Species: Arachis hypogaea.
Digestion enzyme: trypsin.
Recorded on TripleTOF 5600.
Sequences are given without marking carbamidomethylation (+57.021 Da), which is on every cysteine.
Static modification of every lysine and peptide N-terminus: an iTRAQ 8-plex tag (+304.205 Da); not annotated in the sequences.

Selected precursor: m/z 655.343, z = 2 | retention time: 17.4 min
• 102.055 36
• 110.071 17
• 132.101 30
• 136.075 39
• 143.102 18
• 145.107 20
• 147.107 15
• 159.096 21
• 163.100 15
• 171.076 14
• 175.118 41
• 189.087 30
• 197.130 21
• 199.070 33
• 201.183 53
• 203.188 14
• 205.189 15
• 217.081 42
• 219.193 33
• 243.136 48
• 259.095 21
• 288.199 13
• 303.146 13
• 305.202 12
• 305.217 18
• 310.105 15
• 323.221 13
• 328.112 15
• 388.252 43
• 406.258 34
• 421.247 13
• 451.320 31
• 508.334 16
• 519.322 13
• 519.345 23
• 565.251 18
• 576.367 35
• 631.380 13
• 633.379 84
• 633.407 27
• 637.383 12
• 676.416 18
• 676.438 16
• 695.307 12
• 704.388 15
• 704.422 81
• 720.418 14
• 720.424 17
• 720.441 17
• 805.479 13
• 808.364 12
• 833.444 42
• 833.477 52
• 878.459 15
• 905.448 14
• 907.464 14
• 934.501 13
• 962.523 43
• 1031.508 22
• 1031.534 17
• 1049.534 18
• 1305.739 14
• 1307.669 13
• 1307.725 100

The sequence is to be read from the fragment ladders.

The neutral mass of the precursor (m/z 655.343, 2+) is 1308.671 Da.

b ladder (N-terminus first), start = proton (1.007):
b1 406.258: +405.251 = T with the terminal +304.21
b2 519.345: +113.087 = L/I
b3 576.367: +57.022 = G
b4 633.379: +57.012 = G
b5 704.422: +71.043 = A
b6 833.477: +129.055 = E
b7 962.523: +129.046 = E
The whole peptide (MH+ - H2O) lies 329.15 above the last b ion, matching a gap of unknown composition

So far the sequence reads TLGGAEE(329.15 Da), with masses in place of the unread parts. Leu and Ile weigh the same, so both are written L.

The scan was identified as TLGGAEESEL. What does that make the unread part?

Gap 329.15 -> SEL (329.159)
The whole peptide comes to 1308.672 Da, against 1308.671 measured.

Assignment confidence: confident, 99%
Fragment assignments: 132.10: y1, 406.26: b1, 519.35: b2, 576.37: b3, 633.38: b4, 704.42: b5, 833.48: b6, 962.52: b7, 1049.53: b8, 243.14: y2-H2O, 1031.53: b8-H2O, 102.06: imm(E)